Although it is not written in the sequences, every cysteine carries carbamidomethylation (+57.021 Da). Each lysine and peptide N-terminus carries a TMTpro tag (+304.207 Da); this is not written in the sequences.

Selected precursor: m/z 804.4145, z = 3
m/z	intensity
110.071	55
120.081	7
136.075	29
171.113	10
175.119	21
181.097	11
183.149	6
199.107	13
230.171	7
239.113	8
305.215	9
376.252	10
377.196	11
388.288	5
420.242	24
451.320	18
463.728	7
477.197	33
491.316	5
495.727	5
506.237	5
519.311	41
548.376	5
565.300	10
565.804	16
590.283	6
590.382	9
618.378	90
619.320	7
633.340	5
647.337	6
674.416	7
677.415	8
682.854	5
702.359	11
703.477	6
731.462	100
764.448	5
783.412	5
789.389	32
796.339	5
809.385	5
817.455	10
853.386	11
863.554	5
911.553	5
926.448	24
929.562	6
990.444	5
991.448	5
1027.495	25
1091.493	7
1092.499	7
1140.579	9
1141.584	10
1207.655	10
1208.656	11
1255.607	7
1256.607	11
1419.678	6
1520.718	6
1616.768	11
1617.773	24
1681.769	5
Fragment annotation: 175.119 -> y1 +R, 377.196 -> y3 +AM, 506.237 -> y4 +E, 619.320 -> y5 +L, 853.386 -> y7 +SM(ox), 990.444 -> y8 +H, 495.727 -> y8^2, 1091.493 -> y9 +T, 420.242 -> b1 +D, 519.311 -> b2 +V, 618.378 -> b3 +V, 731.462 -> b4 +L, 929.562 -> b6 +PT, 1207.655 -> b8 +YD, 702.359 -> y6-CH4SO, 789.389 -> y7-CH4SO, 926.448 -> y8-CH4SO, 463.728 -> y8-CH4SO^2, 1027.495 -> y9-CH4SO, 1140.579 -> y10-CH4SO, 1255.607 -> y11-CH4SO, 1616.768 -> y14-CH4SO, 911.553 -> b6-H2O, 491.316 -> a2, 590.382 -> a3, 171.113 -> int(PT-CO), 181.097 -> int(PT-H2O), 199.107 -> int(PT), 239.113 -> int(TH), 477.197 -> int(PTYD), 590.283 -> int(PTYDI), 110.071 -> Imm-H, 136.075 -> Imm-Y, 305.215 -> whole tag, 991.448 -> y8 13C, 1092.499 -> y9 13C, 1141.584 -> y10-CH4SO 13C, 1208.656 -> b8 13C, 1256.607 -> y11-CH4SO 13C
Plausible peptides:
#1 DVVLPTYDITHSM(ox)LEAMR [99%]
Molecular formula: C99[13C]7H172N24[15N]2O33S2
Calculated mass: 2410.2197 Da
Taxon: Homo sapiens
Measured neutral mass: 2410.222 Da
Order taken from the database: P5-T6, Y7-D8, S12-M13, A16-M17

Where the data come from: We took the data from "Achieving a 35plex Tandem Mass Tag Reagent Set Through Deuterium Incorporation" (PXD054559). In terms of species, the sample is from Homo sapiens. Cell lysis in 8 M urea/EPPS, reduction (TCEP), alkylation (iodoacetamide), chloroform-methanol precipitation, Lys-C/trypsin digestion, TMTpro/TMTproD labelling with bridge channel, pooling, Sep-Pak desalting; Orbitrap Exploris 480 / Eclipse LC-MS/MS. The sample: material: cells. Proteins were digested with trypsin. Tandem mass spectra were obtained by HCD.